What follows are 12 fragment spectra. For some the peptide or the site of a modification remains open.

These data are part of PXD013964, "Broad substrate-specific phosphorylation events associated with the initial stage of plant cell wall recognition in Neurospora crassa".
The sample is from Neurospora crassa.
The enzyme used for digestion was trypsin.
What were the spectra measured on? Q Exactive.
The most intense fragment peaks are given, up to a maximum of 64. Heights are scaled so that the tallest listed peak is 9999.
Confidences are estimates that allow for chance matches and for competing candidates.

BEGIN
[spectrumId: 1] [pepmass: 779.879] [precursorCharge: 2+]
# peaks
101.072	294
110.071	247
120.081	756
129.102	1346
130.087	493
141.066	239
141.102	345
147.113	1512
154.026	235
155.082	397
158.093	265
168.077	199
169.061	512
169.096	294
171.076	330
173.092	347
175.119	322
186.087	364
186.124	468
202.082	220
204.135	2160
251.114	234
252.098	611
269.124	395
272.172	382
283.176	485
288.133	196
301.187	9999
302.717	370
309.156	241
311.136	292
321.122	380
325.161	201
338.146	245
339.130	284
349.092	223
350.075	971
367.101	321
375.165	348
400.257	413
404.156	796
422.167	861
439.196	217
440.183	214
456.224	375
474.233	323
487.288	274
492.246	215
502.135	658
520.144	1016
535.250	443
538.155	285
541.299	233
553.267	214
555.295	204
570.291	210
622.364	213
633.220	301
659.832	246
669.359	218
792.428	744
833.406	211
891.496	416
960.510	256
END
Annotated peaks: 101.072: a1; 120.081: F immonium; 129.102: y1-H2O; 130.087: y1-NH3; 147.113: y1; 155.082: int PG; 158.093: a2; 168.077: b2-H2O; 169.061: b2-NH3; 186.087: b2; 186.124: y2-H2O; 204.135: y2; 269.124: b3-H3PO4; 283.176: y3-H2O; 301.187: y3; 349.092: b3-H2O; 350.075: b3-NH3; 367.101: b3; 400.257: y4; 487.288: y5; 538.155: b5-NH3; 570.291: b6-H3PO4; 669.359: b7-H3PO4; 792.428: y8; 891.496: y9
Rank 1: QGT[Phospho]STLVGTFSVPGK
Probability: 0.95
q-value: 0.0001; Stretches of unproven order: Q1-G2, S4-L6, G8-F10

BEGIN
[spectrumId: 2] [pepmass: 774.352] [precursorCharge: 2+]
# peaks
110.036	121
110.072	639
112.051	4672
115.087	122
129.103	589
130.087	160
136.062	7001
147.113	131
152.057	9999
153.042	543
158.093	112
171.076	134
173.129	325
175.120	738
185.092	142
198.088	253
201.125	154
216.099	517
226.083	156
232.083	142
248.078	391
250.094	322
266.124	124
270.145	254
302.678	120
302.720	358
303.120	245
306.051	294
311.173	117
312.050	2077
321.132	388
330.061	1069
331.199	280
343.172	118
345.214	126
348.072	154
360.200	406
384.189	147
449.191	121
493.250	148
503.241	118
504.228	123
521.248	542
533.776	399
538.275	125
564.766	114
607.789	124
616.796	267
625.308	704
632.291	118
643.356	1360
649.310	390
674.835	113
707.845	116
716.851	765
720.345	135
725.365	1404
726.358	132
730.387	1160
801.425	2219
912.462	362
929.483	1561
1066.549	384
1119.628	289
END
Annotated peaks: 110.072: H immonium; 158.093: y1-NH3; 173.129: a2; 175.120: y1; 201.125: b2; 270.145: b3-H3PO4; 343.172: y4-NH3; 360.200: y4; 384.189: b4-H3PO4; 521.248: b5-H3PO4; 533.776: y11 2+; 625.308: y13-H3PO4 2+; 643.356: y7; 649.310: b6-H3PO4; 674.835: y14-H3PO4 2+; 720.345: b7-H3PO4; 725.365: parent-H3PO4 2+; 730.387: y8; 801.425: y9; 912.462: y10-NH3; 929.483: y10; 1066.549: y11
Rank 1: TVS[Phospho]NHQASPSVGGAR
Probability: 0.99
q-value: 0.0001; Stretches of unproven order: T1-V2, S3-N4, P9-V11, G12-A14

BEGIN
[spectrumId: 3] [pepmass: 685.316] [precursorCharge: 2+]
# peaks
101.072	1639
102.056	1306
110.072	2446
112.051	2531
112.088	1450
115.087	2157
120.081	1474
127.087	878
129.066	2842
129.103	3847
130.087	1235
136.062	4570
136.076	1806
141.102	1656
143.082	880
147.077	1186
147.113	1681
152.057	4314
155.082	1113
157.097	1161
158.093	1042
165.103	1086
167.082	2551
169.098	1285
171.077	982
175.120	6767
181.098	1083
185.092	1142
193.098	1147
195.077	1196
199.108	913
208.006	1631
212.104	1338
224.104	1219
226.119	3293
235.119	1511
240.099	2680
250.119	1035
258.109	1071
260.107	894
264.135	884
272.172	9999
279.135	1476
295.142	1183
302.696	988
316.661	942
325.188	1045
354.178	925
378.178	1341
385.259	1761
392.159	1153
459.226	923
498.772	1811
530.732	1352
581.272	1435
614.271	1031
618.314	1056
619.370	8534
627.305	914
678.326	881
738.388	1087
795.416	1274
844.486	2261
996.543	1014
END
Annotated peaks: 101.072: Q immonium; 102.056: a1; 110.072: H immonium; 112.088: R-NH3 immonium; 158.093: y1-NH3; 175.120: y1; 240.099: b2-H2O; 258.109: b2; 272.172: y2; 385.259: y3; 619.370: y5; 844.486: y7
Rank 1: EQTS[Phospho]PQPHIPR
Probability: 0.70
Alternative assignments: EQT[Phospho]SPQPHIPR (prob. 0.25)

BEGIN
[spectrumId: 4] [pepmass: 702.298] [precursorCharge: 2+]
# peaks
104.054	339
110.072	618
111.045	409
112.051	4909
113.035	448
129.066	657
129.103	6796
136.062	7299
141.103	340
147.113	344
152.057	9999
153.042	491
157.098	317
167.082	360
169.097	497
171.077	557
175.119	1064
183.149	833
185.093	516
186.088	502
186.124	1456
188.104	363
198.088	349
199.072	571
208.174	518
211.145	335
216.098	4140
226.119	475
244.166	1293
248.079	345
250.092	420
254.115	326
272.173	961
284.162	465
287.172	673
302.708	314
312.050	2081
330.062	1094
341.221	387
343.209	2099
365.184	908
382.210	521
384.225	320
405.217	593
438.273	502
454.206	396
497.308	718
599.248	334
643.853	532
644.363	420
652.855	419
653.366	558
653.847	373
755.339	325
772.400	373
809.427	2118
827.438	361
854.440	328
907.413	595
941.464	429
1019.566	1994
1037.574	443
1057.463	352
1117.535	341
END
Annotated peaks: 104.054: M immonium; 129.103: y1-H2O; 147.113: y1; 188.104: a2; 198.088: b2-H2O; 199.072: b2-NH3; 216.098: b2; 244.166: y2; 599.248: y5; 755.339: y7; 1057.463: y10
Rank 1: TNMSTNGVTSS[Phospho]PK
Probability: 0.65
Alternative assignments: TNMSTNGVTS[Phospho]SPK (prob. 0.10); TNMSTNGVT[Phospho]SSPK (prob. 0.10)

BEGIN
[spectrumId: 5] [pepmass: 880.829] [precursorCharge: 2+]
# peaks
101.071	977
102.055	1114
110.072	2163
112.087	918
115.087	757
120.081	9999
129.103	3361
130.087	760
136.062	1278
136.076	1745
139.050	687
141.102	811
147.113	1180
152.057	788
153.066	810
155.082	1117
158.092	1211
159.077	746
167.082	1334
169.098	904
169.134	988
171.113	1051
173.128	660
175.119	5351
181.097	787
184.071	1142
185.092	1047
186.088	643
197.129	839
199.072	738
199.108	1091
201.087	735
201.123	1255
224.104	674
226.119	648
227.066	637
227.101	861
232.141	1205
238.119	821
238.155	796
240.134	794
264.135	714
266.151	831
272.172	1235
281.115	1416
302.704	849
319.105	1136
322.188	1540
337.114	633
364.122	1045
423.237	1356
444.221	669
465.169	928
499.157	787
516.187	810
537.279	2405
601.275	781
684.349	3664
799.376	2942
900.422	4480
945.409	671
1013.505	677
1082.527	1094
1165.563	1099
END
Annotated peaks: 101.071: Q immonium; 112.087: R-NH3 immonium; 120.081: F immonium; 158.092: y1-NH3; 175.119: y1; 199.072: b2; 322.188: y2; 423.237: y3; 537.279: y4; 684.349: y5; 799.376: y6; 900.422: y7; 1013.505: y8; 1082.527: y9-H3PO4
Rank 1: [Gln->pyro-Glu]-QSSNT[Phospho]S[Phospho]LTDFNTFR
Probability: 0.55
Alternative assignments: [Gln->pyro-Glu]-QSS[Phospho]NTS[Phospho]LTDFNTFR (prob. 0.35)

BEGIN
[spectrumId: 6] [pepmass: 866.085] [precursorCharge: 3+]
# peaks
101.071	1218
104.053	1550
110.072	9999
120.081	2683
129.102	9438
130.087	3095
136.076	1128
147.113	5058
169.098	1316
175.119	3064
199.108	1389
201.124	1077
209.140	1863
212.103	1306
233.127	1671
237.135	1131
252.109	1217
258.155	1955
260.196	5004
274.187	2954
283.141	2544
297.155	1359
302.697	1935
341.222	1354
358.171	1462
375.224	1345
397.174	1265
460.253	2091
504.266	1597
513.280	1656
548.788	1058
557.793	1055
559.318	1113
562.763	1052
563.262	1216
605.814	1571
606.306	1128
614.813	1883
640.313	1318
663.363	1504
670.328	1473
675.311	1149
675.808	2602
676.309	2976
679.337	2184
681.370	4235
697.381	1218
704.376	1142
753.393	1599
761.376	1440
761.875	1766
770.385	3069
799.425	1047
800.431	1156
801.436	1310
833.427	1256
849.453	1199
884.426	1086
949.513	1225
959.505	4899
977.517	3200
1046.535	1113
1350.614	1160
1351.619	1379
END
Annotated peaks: 101.071: Q immonium; 110.072: H immonium; 129.102: y1-H2O; 130.087: y1-NH3; 147.113: y1; 169.098: int AP; 199.108: int TP; 201.124: int TV; 252.109: int HN; 258.155: b2; 260.196: y2; 297.155: b6-NH3 2+; 375.224: y3; 504.266: y4; 513.280: b5; 548.788: b11-H2O 2+; 557.793: b11 2+; 605.814: b12-H2O 2+; 606.306: b12-NH3 2+; 614.813: b12 2+; 663.363: b7-H2O; 670.328: b13-H2O 2+; 675.808: y12-H2O 2+; 676.309: y12-NH3 2+; 679.337: b13 2+; 681.370: b7; 704.376: y6; 761.376: y14-H3PO4 2+; 761.875: y14-H3PO4 2+ M+1; 770.385: b15-H3PO4 2+; 833.427: parent-H3PO4 3+; 849.453: b9; 959.505: y9; 977.517: b10; 1350.614: y12-H2O; 1351.619: y12-NH3
Rank 1: RTPSAPAPAQHNELS[Phospho]PSATVEDLK
Probability: 0.99
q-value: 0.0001; Stretches of unproven order: R1-T2, P3-A5, P6-A7, P8-A9, L14-S15, P16-A18, T19-V20

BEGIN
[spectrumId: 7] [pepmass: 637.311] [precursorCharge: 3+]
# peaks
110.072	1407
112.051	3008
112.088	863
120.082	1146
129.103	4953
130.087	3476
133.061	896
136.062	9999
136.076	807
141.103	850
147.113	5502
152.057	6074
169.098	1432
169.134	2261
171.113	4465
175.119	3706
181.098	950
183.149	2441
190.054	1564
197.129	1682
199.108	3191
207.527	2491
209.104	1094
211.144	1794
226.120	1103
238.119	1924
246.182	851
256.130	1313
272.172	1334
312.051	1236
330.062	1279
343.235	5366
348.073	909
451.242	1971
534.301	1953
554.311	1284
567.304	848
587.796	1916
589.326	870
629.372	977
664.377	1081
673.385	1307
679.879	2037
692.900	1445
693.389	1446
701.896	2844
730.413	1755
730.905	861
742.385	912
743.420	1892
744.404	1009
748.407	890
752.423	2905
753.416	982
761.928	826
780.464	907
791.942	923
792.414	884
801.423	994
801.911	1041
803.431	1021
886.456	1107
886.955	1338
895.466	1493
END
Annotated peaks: 112.088: R-NH3 immonium; 129.103: y1-H2O; 130.087: y1-NH3; 147.113: y1; 183.149: a2; 211.144: b2; 246.182: y2; 343.235: y3; 780.464: y8-H3PO4
Rank 1: IPTGPAATS[Phospho]RPVS[Phospho]TAPVK
Probability: 0.20
Alternative assignments: IPT[Phospho]GPAATSRPVS[Phospho]TAPVK (prob. 0.20); IPTGPAAT[Phospho]SRPVS[Phospho]TAPVK (prob. 0.15); IPTGPAATS[Phospho]RPVST[Phospho]APVK (prob. 0.10); something else (prob. 0.35)

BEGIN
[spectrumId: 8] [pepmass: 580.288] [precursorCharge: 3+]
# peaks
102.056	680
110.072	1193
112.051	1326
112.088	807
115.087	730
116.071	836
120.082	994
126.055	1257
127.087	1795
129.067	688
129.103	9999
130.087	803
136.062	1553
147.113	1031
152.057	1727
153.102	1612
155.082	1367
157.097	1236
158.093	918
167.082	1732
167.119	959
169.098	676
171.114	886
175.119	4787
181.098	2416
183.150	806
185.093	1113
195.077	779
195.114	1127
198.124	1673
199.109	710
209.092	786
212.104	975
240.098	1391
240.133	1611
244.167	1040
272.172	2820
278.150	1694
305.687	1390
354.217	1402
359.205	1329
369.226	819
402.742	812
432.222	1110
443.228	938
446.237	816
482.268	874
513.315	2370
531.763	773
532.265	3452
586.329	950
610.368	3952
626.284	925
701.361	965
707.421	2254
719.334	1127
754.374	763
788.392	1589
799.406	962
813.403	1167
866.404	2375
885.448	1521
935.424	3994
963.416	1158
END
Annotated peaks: 102.056: E immonium; 112.088: R-NH3 immonium; 158.093: y1-NH3; 175.119: y1; 212.104: a2; 240.098: b2; 240.133: int PAA; 305.687: y6 2+; 354.217: y7 2+; 402.742: y8 2+; 513.315: y5; 610.368: y6; 626.284: b5; 707.421: y7; 754.374: b6
Rank 1: [Gln->pyro-Glu]-QQEKEKT[Phospho]PPPPAAVR
Probability: 0.99
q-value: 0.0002; Stretches of unproven order: Q1-Q2, E3-E5, P11-V14

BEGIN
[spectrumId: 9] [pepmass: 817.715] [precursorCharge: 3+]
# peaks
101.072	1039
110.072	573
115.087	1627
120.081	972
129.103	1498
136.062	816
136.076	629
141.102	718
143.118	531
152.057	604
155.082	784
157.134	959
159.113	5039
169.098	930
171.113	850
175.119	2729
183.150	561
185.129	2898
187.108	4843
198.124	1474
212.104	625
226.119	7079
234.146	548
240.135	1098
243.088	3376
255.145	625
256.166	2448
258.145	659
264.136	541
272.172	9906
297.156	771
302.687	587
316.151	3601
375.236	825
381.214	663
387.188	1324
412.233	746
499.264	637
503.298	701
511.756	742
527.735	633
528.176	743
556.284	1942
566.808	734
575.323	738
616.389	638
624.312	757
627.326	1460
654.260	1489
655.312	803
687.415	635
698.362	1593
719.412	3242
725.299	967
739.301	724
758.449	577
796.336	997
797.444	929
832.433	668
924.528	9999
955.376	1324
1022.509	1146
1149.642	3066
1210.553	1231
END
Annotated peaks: 157.134: a2; 175.119: y1; 185.129: b2; 240.135: int SVA-H2O; 255.145: y2-NH3; 256.166: b3; 258.145: int SVA; 272.172: y2; 412.233: y4-H3PO4; 499.264: y5-H3PO4; 556.284: y6-H3PO4; 627.326: y7-H3PO4; 654.260: y6; 698.362: y8-H3PO4; 725.299: y7; 796.336: y8
Rank 1: ALAPPSPSPSVGSVAS[Phospho]AVAAGSGT[Phospho]PR
Probability: 0.35
Alternative assignments: ALAPPSPS[Phospho]PSVGSVASAVAAGSGT[Phospho]PR (prob. 0.15); ALAPPS[Phospho]PSPSVGSVASAVAAGSGT[Phospho]PR (prob. 0.15); ALAPPSPSPS[Phospho]VGSVASAVAAGSGT[Phospho]PR (prob. 0.05); something else (prob. 0.30)

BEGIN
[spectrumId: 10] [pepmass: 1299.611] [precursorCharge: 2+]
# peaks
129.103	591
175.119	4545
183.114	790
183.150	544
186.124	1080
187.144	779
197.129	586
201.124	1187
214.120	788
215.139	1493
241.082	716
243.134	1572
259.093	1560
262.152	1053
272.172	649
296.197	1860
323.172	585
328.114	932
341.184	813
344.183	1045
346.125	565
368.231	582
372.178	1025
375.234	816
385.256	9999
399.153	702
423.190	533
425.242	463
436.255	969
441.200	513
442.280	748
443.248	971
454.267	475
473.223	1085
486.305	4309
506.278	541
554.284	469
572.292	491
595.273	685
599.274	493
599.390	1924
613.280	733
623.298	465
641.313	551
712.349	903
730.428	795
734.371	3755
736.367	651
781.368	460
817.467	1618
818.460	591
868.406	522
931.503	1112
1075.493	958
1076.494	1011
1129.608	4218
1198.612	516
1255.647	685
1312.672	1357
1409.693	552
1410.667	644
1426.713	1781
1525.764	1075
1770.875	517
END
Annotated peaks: 175.119: y1; 183.114: b2-H2O; 186.124: int VN-CO; 187.144: int TI-CO; 197.129: int TI-H2O; 201.124: b2; 214.120: int VN; 215.139: int TI; 241.082: int EE-H2O; 243.134: int IE; 259.093: int EE; 296.197: b3-H2O; 328.114: int EES-H2O; 344.183: int TIE; 346.125: int EES; 368.231: y3-NH3; 372.178: int IEE; 385.256: y3; 425.242: b4-H2O; 443.248: b4; 473.223: int TIEE; 486.305: y4; 554.284: b5-H2O; 572.292: b5; 599.390: y5; 641.313: b6-H2O; 712.349: b7-H2O; 730.428: y6; 817.467: y7; 931.503: y8; 1129.608: y10; 1198.612: y11-H3PO4; 1255.647: y12-H3PO4; 1312.672: y13-H3PO4; 1426.713: y14-H3PO4; 1525.764: y15-H3PO4; 1770.875: y18-H3PO4
Rank 1: VTIEESASSAVNGGS[Phospho]PTNSMLTPIR
Probability: 0.99
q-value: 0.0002; Stretches of unproven order: V1-T2, I3-E4, S6-S15, P16-T17, P23-I24

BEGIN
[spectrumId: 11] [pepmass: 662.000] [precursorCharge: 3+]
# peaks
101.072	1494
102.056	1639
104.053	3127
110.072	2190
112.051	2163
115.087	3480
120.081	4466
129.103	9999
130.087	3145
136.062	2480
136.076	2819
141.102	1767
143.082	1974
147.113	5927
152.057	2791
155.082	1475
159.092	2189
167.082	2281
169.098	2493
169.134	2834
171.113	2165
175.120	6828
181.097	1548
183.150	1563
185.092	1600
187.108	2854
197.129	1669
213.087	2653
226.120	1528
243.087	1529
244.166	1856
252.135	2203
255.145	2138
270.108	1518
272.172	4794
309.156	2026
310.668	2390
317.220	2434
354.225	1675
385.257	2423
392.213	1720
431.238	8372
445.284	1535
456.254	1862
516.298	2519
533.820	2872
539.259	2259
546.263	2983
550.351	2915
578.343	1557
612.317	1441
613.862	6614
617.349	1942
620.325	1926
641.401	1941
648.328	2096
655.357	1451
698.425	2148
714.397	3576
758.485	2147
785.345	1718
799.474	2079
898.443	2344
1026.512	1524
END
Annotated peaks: 101.072: Q immonium; 104.053: M immonium; 129.103: y1-H2O; 130.087: y1-NH3; 147.113: y1; 159.092: b3 2+; 445.284: y4; 641.401: y6; 698.425: y7; 785.345: b7; 799.474: y8
Rank 1: KTSTSS[Phospho]LPATMTGPVVQAK
Probability: 0.45
Alternative assignments: KTSTS[Phospho]SLPATMTGPVVQAK (prob. 0.15); KTS[Phospho]TSSLPATMTGPVVQAK (prob. 0.10); KTST[Phospho]SSLPATMTGPVVQAK (prob. 0.05); something else (prob. 0.25)

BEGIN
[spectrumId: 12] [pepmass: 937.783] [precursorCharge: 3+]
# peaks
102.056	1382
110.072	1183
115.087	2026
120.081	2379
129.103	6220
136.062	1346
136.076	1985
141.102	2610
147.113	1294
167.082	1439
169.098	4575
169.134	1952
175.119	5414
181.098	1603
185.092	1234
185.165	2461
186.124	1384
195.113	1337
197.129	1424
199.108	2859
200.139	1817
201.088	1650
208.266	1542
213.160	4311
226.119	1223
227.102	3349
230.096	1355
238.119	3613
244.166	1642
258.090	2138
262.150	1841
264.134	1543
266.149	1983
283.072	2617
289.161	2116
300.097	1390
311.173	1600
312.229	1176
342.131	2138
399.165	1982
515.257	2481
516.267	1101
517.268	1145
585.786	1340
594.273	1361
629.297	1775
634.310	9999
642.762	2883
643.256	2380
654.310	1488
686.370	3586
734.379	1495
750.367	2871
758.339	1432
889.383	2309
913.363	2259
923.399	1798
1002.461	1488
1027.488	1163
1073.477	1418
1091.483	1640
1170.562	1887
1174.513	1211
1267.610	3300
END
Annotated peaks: 102.056: E immonium; 175.119: y1; 185.165: a2; 213.160: b2; 266.149: int PPA; 289.161: y2; 311.173: int PVN; 312.229: b3; 515.257: y4; 585.786: y10 2+; 629.297: y5; 634.310: y11 2+; 758.339: y6; 889.383: y7; 1002.461: y8; 1170.562: y10; 1267.610: y11
Rank 1: VLVANSGPVNVST[Phospho]PEPPALMENPENR
Probability: 0.50
Alternative assignments: VLVANSGPVNVS[Phospho]TPEPPALMENPENR (prob. 0.25); VLVANS[Phospho]GPVNVSTPEPPALMENPENR (prob. 0.15)